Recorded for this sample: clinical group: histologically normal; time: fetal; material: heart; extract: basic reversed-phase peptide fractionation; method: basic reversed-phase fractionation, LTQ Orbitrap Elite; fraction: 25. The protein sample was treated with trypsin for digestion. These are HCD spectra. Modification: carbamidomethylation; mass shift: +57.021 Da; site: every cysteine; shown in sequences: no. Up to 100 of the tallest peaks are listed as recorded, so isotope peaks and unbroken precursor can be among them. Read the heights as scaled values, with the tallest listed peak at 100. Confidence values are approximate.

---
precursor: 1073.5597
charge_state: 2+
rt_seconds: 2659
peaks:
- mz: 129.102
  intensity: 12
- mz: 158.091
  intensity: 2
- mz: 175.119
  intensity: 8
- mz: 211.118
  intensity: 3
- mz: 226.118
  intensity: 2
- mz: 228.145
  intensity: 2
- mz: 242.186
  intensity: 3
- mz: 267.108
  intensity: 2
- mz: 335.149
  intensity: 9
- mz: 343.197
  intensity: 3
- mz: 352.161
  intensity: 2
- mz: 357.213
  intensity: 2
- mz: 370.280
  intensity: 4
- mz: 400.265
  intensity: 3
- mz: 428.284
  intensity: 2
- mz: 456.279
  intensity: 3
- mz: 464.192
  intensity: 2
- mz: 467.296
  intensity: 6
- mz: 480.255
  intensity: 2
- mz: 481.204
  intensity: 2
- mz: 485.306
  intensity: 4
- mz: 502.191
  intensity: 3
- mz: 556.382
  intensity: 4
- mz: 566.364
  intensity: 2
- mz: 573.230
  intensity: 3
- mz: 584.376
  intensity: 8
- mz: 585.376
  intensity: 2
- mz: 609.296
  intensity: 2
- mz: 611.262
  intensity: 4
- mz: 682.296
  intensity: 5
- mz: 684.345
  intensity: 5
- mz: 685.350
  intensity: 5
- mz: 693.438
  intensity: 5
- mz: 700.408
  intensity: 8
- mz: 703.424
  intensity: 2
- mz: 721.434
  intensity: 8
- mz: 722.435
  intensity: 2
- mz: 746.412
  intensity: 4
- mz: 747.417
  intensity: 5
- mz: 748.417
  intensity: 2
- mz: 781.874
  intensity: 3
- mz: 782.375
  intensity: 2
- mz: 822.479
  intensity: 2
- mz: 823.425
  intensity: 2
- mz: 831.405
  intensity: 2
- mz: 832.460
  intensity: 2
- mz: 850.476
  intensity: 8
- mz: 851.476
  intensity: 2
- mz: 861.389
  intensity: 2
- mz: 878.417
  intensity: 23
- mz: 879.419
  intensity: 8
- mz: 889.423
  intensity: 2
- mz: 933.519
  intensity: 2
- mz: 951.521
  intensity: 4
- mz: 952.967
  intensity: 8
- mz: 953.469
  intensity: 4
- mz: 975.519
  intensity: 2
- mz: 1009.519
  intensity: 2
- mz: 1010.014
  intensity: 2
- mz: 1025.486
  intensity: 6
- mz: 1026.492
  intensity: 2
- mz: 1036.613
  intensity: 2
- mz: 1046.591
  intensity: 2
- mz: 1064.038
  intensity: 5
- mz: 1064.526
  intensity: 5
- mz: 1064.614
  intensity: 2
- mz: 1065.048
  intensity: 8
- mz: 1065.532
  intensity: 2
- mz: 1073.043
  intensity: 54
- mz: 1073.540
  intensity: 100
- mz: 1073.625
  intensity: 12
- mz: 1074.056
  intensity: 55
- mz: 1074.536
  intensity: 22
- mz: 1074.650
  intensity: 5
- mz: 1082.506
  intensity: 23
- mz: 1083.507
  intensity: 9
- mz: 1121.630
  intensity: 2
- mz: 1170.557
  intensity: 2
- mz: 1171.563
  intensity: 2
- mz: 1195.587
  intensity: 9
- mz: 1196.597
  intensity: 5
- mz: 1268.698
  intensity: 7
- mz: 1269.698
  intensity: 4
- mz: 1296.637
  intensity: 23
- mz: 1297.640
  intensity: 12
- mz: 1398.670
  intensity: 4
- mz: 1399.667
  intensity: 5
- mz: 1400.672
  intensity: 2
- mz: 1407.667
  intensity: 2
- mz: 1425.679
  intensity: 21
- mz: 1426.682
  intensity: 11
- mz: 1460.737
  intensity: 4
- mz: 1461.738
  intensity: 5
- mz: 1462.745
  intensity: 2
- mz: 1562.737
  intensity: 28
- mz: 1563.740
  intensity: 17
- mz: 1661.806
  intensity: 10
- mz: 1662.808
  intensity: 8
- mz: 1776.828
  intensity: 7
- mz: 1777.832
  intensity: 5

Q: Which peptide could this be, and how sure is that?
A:
1. KLKDVHETLGFPVAFECR (prob. 0.99)

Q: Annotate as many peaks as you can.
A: 158.091 y_1-NH3, 175.119 y_1, 242.186 b_2, 267.108 int(HE), 335.149 y_2, 343.197 int(KDV), 352.161 int(DVH), 357.213 int(LKD), 370.280 b_3, 456.279 int(LKDV), 464.192 y_3, 467.296 b_4-H2O, 480.255 int(KDVH), 481.204 int(DVHE), 485.306 b_4, 556.382 a_5, 566.364 b_5-H2O, 584.376 b_5, 585.376 b_5 iso1, 611.262 y_4, 682.296 y_5, 693.438 a_6, 703.424 b_6-H2O, 721.434 b_6, 722.435 b_6 iso1, 781.874 y_13++, 782.375 y_13++ iso1, 822.479 a_7, 831.405 y_14++, 832.460 b_7-H2O, 850.476 b_7, 851.476 b_7 iso1, 861.389 y_7-NH3, 878.417 y_7, 879.419 y_7 iso1, 933.519 b_8-H2O, 951.521 b_8, 952.967 y_16++, 953.469 y_16++ iso1, 1025.486 y_8, 1026.492 y_8 iso1, 1036.613 a_9, 1046.591 b_9-H2O, 1064.614 b_9, 1065.048 precursor-NH3++, 1082.506 y_9, 1083.507 y_9 iso1, 1121.630 b_10, 1195.587 y_10, 1196.597 y_10 iso1, 1268.698 b_11, 1269.698 b_11 iso1, 1296.637 y_11, 1297.640 y_11 iso1, 1407.667 y_12-H2O, 1425.679 y_12, 1426.682 y_12 iso1, 1562.737 y_13, 1563.740 y_13 iso1, 1661.806 y_14, 1662.808 y_14 iso1, 1776.828 y_15, 1777.832 y_15 iso1

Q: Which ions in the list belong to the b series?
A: b2, b3, b4, b5, b6, b7, b8, b9, b10 and b11.

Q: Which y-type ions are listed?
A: y1, y2, y3, y4, y5, y7, y8, y9, y10, y11, y12, y13, y14, y15 and y16.

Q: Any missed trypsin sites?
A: 2 missed: after K1 and K3.